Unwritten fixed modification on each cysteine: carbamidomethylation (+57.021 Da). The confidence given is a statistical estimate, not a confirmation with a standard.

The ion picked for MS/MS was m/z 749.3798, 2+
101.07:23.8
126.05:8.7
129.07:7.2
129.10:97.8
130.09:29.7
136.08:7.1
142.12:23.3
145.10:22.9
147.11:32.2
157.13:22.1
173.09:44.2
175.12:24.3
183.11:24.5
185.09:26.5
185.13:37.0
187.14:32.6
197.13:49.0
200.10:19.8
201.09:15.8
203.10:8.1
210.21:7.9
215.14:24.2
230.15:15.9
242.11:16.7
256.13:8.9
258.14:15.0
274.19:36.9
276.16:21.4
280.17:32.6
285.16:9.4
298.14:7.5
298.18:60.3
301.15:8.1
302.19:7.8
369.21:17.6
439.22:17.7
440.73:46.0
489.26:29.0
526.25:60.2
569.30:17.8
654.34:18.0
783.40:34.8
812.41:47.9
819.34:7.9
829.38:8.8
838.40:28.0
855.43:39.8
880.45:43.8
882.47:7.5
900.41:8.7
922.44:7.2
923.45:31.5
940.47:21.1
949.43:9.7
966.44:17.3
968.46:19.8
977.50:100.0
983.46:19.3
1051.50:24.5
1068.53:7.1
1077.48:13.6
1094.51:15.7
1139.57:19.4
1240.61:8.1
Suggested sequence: unknown

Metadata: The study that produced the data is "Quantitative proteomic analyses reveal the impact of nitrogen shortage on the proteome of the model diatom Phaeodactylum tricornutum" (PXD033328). Sampled organism(s): Phaeodactylum tricornutum. Sample conditions: strain: Pt1 CCMP2561; material: cells; time: 7 days. The digestion used trypsin. For these measurements the instrument was Q Exactive HF and fragmentation was done by HCD.